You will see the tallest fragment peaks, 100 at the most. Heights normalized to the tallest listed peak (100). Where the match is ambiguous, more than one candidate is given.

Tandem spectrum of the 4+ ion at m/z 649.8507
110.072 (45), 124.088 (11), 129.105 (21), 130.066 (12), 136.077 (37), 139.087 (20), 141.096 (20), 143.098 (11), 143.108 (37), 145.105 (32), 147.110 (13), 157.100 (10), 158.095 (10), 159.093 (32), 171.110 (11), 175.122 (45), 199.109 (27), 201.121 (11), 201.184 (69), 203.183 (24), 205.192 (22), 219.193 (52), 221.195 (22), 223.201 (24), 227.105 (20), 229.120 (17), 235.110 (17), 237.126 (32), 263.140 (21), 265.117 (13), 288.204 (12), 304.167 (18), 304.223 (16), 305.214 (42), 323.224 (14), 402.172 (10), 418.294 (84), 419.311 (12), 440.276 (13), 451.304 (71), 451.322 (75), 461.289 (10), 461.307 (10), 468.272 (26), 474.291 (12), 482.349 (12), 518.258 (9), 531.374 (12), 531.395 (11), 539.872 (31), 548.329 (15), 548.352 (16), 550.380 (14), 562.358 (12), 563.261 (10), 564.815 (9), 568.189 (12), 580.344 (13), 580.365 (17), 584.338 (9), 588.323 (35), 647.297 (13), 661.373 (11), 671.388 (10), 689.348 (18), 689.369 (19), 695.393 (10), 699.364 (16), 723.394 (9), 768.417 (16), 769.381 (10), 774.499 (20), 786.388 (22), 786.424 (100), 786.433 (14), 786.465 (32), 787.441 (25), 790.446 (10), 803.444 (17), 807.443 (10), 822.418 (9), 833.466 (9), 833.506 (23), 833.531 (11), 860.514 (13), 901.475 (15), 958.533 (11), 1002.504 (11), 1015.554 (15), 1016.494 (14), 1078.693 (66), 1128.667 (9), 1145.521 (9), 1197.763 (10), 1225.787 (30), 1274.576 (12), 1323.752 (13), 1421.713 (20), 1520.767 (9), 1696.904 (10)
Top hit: [+304.2054]-ILK[+304.2054]DFPEEDDPTNWLR [confident]
Modifications: an iTRAQ 8-plex tag on the N-terminus and an iTRAQ 8-plex tag on K3
Calculated mass: 2595.3794 Da
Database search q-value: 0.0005
Protein: Neutrophil cytosolic factor 4 (FAM151B, A0ABI8AB94)
Organism: Felis catus
Measured neutral mass: 2595.374 Da
Residues the ladder does not order: none
Peak assignments: y6 at 786.424 | b1 at 418.294 | b4 at 1078.693 | y1 at 175.122 | cleaved tag at 305.214 | y4 at 588.323 | imm W at 159.093 | b5 at 1225.787 | y5 at 689.369 | y14^3 at 689.348 | y6-18 at 768.417 | y8 at 1016.494 | y10 at 1274.576 | y3 at 474.291 | b3^2 at 482.349 | b2 at 531.374 | y2 at 288.204 | y1-17 at 158.095 | y9 at 1145.521

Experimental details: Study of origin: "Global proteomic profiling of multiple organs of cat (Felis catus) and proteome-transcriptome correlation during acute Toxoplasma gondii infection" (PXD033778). The origin of the sample is Felis catus. Conditions of this sample: time: 7 days post-infection. Peptides were produced with trypsin as the protease. Data acquired on TripleTOF 5600.